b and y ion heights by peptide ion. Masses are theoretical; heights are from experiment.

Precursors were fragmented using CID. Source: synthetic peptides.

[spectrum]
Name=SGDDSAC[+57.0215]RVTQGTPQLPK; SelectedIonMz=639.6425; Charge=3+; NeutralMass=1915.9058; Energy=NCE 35
243.158 | 1 = y4 2+; 244.166 | 20 = y2; 260.088 | 10 = b3; 291.684 | 3 = y5 2+; 342.208 | 1 = y6 2+; 357.250 | 11 = y3; 375.115 | 22 = b4; 434.748 | 17 = y8 2+;
462.147 | 17 = b5; 474.696 | 28 = b9 2+; 485.272 | 26 = y9 2+; 485.308 | 26 = y4; 525.219 | 74 = b10 2+; 533.184 | 10 = b6; 534.806 | 4 = y10 2+; 582.361 | 100 = y5;
589.249 | 64 = b11 2+; 612.857 | 26 = y11 2+; 617.759 | 32 = b12 2+; 668.283 | 61 = b13 2+; 683.409 | 28 = y6; 692.872 | 57 = y12 2+; 693.214 | 57 = b7; 716.810 | 1 = b14 2+;
728.390 | 59 = y13 2+; 740.430 | 84 = y7; 771.906 | 70 = y14 2+; 780.839 | 9 = b15 2+; 829.420 | 52 = y15 2+; 837.381 | 43 = b16 2+; 849.316 | 8 = b8; 868.489 | 49 = y8;
886.933 | 19 = y16 2+; 948.384 | 19 = b9; 969.536 | 24 = y9; 1049.432 | 12 = b10; 1068.605 | 2 = y10; 1177.490 | 2 = b11; 1234.512 | 1 = b12; 1335.559 | 4 = b13

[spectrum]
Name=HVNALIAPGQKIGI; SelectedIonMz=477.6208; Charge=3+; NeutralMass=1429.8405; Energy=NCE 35
176.092 | 1 = b3 2+; 189.123 | 3 = y2; 237.135 | 1 = b2; 268.153 | 4 = b5 2+; 302.207 | 2 = y3; 308.195 | 1 = y6 2+; 324.695 | 24 = b6 2+; 351.178 | 2 = b3;
356.721 | 100 = y7 2+; 360.214 | 55 = b7 2+; 392.240 | 22 = y8 2+; 408.740 | 6 = b8 2+; 422.215 | 6 = b4; 430.302 | 3 = y4; 437.251 | 3 = b9 2+; 501.280 | 1 = b10 2+;
535.299 | 11 = b5; 558.361 | 2 = y5; 565.327 | 3 = b11 2+; 615.382 | 12 = y6; 621.870 | 55 = b12 2+; 647.398 | 2 = y13 2+; 648.383 | 32 = b6; 650.380 | 19 = b13 2+;
712.435 | 52 = y7; 719.420 | 36 = b7; 783.472 | 4 = y8; 816.473 | 1 = b8; 873.494 | 1 = b9; 896.556 | 1 = y9; 1001.553 | 1 = b10

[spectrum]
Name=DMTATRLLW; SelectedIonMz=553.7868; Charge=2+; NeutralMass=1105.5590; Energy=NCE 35
205.097 | 31 = y1; 247.075 | 6 = b2; 294.187 | 1 = y4 2+; 318.181 | 20 = y2; 338.658 | 1 = b6 2+; 348.122 | 6 = b3; 380.229 | 1 = y6 2+; 395.200 | 2 = b7 2+;
419.159 | 3 = b4; 430.753 | 11 = y7 2+; 431.265 | 11 = y3; 451.742 | 13 = b8 2+; 496.273 | 2 = y8 2+; 520.207 | 4 = b5; 587.366 | 6 = y4; 676.308 | 8 = b6;
688.414 | 16 = y5; 759.451 | 14 = y6; 789.392 | 33 = b7; 860.499 | 23 = y7; 902.476 | 100 = b8; 991.539 | 1 = y8

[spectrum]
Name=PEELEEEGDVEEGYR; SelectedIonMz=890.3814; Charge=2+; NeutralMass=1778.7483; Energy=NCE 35
338.182 | 5 = y2; 356.145 | 30 = b3; 395.204 | 23 = y3; 434.196 | 1 = y7 2+; 469.229 | 24 = b4; 524.246 | 29 = y4; 527.228 | 1 = y9 2+; 591.749 | 1 = y10 2+;
598.272 | 26 = b5; 653.289 | 51 = y5; 656.270 | 3 = y11 2+; 712.812 | 1 = y12 2+; 727.314 | 25 = b6; 752.357 | 51 = y6; 777.334 | 3 = y13 2+; 841.855 | 2 = y14 2+;
856.357 | 38 = b7; 867.384 | 22 = y7; 913.379 | 6 = b8; 924.406 | 100 = y8; 1028.406 | 29 = b9; 1053.448 | 67 = y9; 1127.474 | 17 = b10; 1182.491 | 78 = y10;
1256.516 | 13 = b11; 1311.534 | 54 = y11; 1385.559 | 11 = b12; 1424.618 | 22 = y12; 1442.581 | 2 = b13; 1553.660 | 21 = y13; 1605.644 | 4 = b14; 1682.703 | 2 = y14

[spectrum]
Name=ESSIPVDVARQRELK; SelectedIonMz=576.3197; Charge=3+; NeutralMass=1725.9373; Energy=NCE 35
195.123 | 1 = y3 2+; 217.082 | 3 = b2; 260.197 | 53 = y2; 273.174 | 1 = y4 2+; 304.114 | 3 = b3; 337.203 | 1 = y5 2+; 389.239 | 6 = y3; 415.254 | 2 = y6 2+;
417.198 | 7 = b4; 450.772 | 6 = y7 2+; 500.307 | 44 = y8 2+; 514.251 | 2 = b5; 545.341 | 3 = y4; 557.820 | 31 = y9 2+; 607.354 | 15 = y10 2+; 613.319 | 1 = b6;
669.860 | 1 = b12 2+; 673.399 | 2 = y5; 712.423 | 28 = y12 2+; 728.346 | 3 = b7; 734.381 | 21 = b13 2+; 755.939 | 100 = y13 2+; 790.923 | 14 = b14 2+; 799.455 | 17 = y14 2+;
827.415 | 1 = b8; 829.500 | 1 = y6; 898.452 | 1 = b9; 900.537 | 1 = y7; 1054.553 | 1 = b10; 1114.633 | 1 = y9; 1338.712 | 1 = b12

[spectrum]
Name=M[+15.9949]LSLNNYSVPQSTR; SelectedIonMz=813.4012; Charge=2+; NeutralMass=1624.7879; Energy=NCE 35
261.127 | 1 = b2; 276.167 | 1 = y2; 348.159 | 1 = b3; 363.199 | 1 = y3; 387.709 | 1 = y7 2+; 461.243 | 1 = b4; 469.241 | 1 = y8 2+; 491.257 | 1 = y4;
526.262 | 1 = y9 2+; 575.286 | 2 = b5; 583.283 | 1 = y10 2+; 588.310 | 100 = y5; 639.826 | 1 = y11 2+; 683.341 | 1 = y12 2+; 687.378 | 6 = y6; 689.329 | 2 = b6;
739.884 | 1 = y13 2+; 774.410 | 12 = y7; 852.392 | 3 = b7; 937.474 | 5 = y8; 939.424 | 2 = b8; 1038.492 | 20 = b9; 1051.517 | 4 = y9; 1135.545 | 1 = b10;
1165.560 | 6 = y10; 1263.604 | 1 = b11; 1278.644 | 3 = y11; 1350.636 | 1 = b12; 1365.676 | 4 = y12; 1451.683 | 1 = b13; 1478.760 | 1 = y13

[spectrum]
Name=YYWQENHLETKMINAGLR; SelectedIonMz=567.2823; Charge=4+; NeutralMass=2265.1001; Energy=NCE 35
173.116 | 1 = y3 2+; 175.119 | 1 = y1; 265.656 | 1 = y5 2+; 288.203 | 1 = y2; 301.513 | 4 = y8 3+; 322.198 | 2 = y6 2+; 327.134 | 71 = b2; 335.195 | 1 = y9 3+;
345.224 | 5 = y3; 378.210 | 1 = y10 3+; 387.718 | 4 = y7 2+; 416.262 | 7 = y4; 451.766 | 2 = y8 2+; 461.591 | 8 = y12 3+; 498.233 | 2 = b11 3+; 499.605 | 27 = y13 3+;
502.289 | 37 = y9 2+; 511.212 | 6 = b7 2+; 513.213 | 12 = b3; 530.305 | 21 = y5; 542.619 | 15 = y14 3+; 579.608 | 100 = b13 3+; 617.622 | 3 = b14 3+; 623.353 | 12 = y11 2+;
632.275 | 4 = b9 2+; 641.272 | 37 = b4; 641.302 | 37 = b15 3+; 643.389 | 10 = y6; 660.309 | 1 = b16 3+; 682.799 | 2 = b10 2+; 691.882 | 6 = y12 2+; 748.904 | 8 = y13 2+;
770.314 | 4 = b5; 774.429 | 10 = y7; 812.367 | 1 = b12 2+; 813.425 | 30 = y14 2+; 868.909 | 4 = b13 2+; 877.454 | 9 = y15 2+; 884.357 | 1 = b6; 902.524 | 1 = y8;
961.449 | 1 = b15 2+; 970.494 | 1 = y16 2+; 1003.572 | 1 = y9; 1021.416 | 1 = b7; 1046.501 | 1 = b17 2+; 1132.614 | 1 = y10; 1263.543 | 1 = b9; 1364.591 | 1 = b10;
1382.757 | 1 = y12

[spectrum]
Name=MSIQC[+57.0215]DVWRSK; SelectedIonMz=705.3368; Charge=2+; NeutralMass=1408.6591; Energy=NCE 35
219.080 | 3 = b2; 234.145 | 6 = y2; 332.164 | 4 = b3; 338.200 | 1 = y5 2+; 390.246 | 23 = y3; 395.714 | 1 = y6 2+; 460.222 | 9 = b4; 475.729 | 3 = y7 2+;
539.759 | 18 = y8 2+; 576.325 | 54 = y4; 588.768 | 6 = b9 2+; 596.301 | 60 = y9 2+; 620.253 | 4 = b5; 632.284 | 4 = b10 2+; 639.817 | 52 = y10 2+; 675.394 | 69 = y5;
735.280 | 17 = b6; 790.421 | 38 = y6; 834.348 | 6 = b7; 950.451 | 100 = y7; 1020.428 | 4 = b8; 1078.510 | 45 = y8; 1176.529 | 26 = b9; 1191.594 | 9 = y9;
1263.561 | 10 = b10; 1278.626 | 5 = y10

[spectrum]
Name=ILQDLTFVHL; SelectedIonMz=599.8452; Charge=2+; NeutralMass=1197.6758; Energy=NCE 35
227.175 | 29 = b2; 269.161 | 16 = y2; 355.234 | 24 = b3; 365.218 | 2 = y6 2+; 368.229 | 13 = y3; 470.261 | 18 = b4; 486.761 | 100 = y8 2+; 515.298 | 73 = y4;
534.298 | 62 = b9 2+; 543.303 | 34 = y9 2+; 583.345 | 31 = b5; 616.345 | 69 = y5; 684.393 | 23 = b6; 729.429 | 20 = y6; 831.461 | 3 = b7; 844.456 | 66 = y7;
930.529 | 7 = b8; 972.515 | 91 = y8; 1067.588 | 3 = b9; 1085.599 | 7 = y9

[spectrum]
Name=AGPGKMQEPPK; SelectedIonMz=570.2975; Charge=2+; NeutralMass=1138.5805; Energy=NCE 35
226.119 | 5 = b3; 244.166 | 12 = y2; 283.140 | 10 = b4; 299.663 | 1 = y5 2+; 335.671 | 1 = b7 2+; 341.218 | 71 = y3; 365.184 | 1 = y6 2+; 400.192 | 1 = b8 2+;
411.235 | 3 = b5; 429.231 | 2 = y7 2+; 448.718 | 2 = b9 2+; 457.742 | 3 = y8 2+; 470.261 | 3 = y4; 497.245 | 9 = b10 2+; 506.268 | 100 = y9 2+; 534.779 | 26 = y10 2+;
542.276 | 4 = b6; 598.320 | 4 = y5; 670.334 | 5 = b7; 729.360 | 27 = y6; 799.377 | 72 = b8; 857.455 | 5 = y7; 896.429 | 7 = b9; 914.476 | 7 = y8;
993.482 | 1 = b10; 1011.529 | 4 = y9; 1068.551 | 1 = y10

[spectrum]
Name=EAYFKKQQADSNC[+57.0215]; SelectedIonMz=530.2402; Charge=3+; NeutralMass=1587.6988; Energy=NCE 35
179.048 | 16 = y1; 201.087 | 1 = b2; 293.091 | 1 = y2; 320.160 | 1 = b5 2+; 364.150 | 1 = b3; 380.123 | 1 = y3; 384.208 | 1 = b6 2+; 448.237 | 1 = b7 2+;
475.703 | 1 = y8 2+; 495.150 | 18 = y4; 539.751 | 1 = y9 2+; 547.785 | 1 = b9 2+; 566.188 | 1 = y5; 605.299 | 3 = b10 2+; 613.285 | 1 = y10 2+; 648.815 | 1 = b11 2+;
694.817 | 3 = y11 2+; 705.836 | 100 = b12 2+; 730.335 | 1 = y12 2+; 767.409 | 1 = b6; 822.305 | 1 = y7; 895.467 | 1 = b7